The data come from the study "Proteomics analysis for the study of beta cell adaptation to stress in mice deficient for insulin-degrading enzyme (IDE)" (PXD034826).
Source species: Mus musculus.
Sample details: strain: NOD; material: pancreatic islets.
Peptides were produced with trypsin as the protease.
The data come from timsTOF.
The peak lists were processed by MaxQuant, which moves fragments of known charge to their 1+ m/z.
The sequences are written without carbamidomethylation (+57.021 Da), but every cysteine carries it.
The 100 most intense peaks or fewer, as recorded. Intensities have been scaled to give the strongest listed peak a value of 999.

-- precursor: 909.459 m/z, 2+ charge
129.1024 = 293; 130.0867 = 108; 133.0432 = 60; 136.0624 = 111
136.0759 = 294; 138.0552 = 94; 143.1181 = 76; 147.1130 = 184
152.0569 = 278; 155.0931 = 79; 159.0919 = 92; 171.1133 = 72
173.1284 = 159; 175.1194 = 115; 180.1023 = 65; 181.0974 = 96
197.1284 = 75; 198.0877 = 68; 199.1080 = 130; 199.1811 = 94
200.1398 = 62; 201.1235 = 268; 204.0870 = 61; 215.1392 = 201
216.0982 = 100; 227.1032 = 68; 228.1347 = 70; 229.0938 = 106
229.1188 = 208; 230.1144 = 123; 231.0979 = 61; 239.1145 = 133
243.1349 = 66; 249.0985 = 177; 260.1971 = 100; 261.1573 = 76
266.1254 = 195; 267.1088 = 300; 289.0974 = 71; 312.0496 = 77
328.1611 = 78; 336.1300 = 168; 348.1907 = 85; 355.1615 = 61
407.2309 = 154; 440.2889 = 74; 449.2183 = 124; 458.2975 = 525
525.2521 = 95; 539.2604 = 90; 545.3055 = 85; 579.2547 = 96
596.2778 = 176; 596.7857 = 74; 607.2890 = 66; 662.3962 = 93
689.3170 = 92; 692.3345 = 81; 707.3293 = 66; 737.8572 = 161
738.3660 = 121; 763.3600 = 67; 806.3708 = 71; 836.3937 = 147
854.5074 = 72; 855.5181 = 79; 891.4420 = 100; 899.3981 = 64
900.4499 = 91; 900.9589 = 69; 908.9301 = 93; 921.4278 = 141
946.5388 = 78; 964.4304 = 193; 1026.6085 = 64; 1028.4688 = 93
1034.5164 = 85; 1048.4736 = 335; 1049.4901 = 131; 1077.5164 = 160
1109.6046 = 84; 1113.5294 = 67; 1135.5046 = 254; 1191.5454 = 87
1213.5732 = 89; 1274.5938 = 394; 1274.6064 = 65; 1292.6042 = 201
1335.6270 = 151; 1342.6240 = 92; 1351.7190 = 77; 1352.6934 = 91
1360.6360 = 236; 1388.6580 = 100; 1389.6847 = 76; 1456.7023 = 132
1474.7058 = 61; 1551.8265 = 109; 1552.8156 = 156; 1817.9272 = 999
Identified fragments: [(1817.9272, "precursor"), (458.2975, "y4"), (267.1088, "b2"), (136.0759, "imm(Y)"), (129.1024, "y1-H2O"), (1360.6360, "b13"), (147.1130, "y1"), (249.0985, "b2-H2O"), (336.1300, "b3-H2O"), (836.3937, "b16++"), (239.1145, "a2"), (449.2183, "b4-H2O"), (1551.8265, "y15"), (130.0867, "y1-NH3"), (260.1971, "y2"), (662.3962, "y6"), (1028.4688, "b10"), (1342.6240, "b13-H2O"), (900.4499, "precursor-H2O++"), (1213.5732, "b12"), (1109.6046, "y10"), (946.5388, "y9"), (1351.7190, "y13"), (440.2889, "y4-H2O"), (228.1347, "LGG internal"), (900.9589, "precursor-H2O++ isotope"), (607.2890, "b12++")]
Top hit: HQ(deam)SLGGQYGVQGFPTIK, probability 0.85; or HQSLGGQ(deam)YGVQGFPTIK, probability 0.05
Too few site-determining ions to place the modification firmly.
Mods: deamidation on Q2; Elemental formula: C82H124N22O25; Calculated monoisotopic mass: 1816.9108 Da; Order not fixed by the main ion series: H1-Q2, S3-L4, G5-Q7, G9-V10, P14-T15